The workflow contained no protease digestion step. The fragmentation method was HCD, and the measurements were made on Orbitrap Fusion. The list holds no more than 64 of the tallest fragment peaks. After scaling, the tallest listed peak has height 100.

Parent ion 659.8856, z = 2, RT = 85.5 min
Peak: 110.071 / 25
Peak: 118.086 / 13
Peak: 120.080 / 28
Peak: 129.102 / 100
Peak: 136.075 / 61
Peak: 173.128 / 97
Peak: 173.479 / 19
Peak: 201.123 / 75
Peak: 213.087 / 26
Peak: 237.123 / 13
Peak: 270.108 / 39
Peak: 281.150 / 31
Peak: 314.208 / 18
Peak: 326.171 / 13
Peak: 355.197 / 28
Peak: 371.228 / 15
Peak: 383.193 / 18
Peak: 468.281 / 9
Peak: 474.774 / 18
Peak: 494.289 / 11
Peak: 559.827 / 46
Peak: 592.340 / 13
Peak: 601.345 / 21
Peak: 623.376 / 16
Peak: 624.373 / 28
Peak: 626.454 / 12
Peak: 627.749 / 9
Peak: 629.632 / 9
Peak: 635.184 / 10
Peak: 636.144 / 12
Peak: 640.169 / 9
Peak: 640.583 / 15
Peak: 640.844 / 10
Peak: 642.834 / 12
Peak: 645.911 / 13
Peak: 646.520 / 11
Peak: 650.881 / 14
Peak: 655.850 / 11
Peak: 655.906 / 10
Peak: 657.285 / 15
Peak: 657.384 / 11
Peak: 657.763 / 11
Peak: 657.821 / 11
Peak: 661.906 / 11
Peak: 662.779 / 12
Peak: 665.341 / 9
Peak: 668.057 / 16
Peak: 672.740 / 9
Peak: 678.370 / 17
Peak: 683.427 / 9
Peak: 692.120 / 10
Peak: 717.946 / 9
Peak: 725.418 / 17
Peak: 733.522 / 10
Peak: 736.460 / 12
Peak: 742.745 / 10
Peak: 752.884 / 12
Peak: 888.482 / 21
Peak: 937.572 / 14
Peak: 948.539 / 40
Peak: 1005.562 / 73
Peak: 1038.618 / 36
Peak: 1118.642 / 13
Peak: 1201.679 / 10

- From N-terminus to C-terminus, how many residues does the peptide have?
  12 amino acid residues.

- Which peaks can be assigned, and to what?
  118.086 is y(1) +V | 281.150 is y(2) +Y | 623.376 is y(5) +KIT | 736.460 is y(6) +I | 948.539 is y(8) +PD | 474.774 is y(8)++ | 1005.562 is y(9) +G | 1118.642 is y(10) +I | 559.827 is y(10)++ | 201.123 is b(2) +SL | 314.208 is b(3) +I | 371.228 is b(4) +G | 468.281 is b(5) +P | 937.572 is b(9) | 1038.618 is b(10) +T | 1201.679 is b(11) +Y | 601.345 is b(11)++ | 592.340 is b(11)-H2O++ | 173.128 is a(2) | 650.881 is precursor-H2O++ | 213.087 is internal PD | 270.108 is internal GPD | 326.171 is internal PDI | 383.193 is internal IGPD | 136.075 is Y immonium

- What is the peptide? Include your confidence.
  SLIGPDIKITYV (near certain)

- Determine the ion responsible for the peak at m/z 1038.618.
  Peak m/z 1038.618 -> b(10): the first 10 residues (SLIGPDIKIT), charge 1+.

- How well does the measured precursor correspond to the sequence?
  +1.7 ppm, based on a calculated m/z of 659.8845.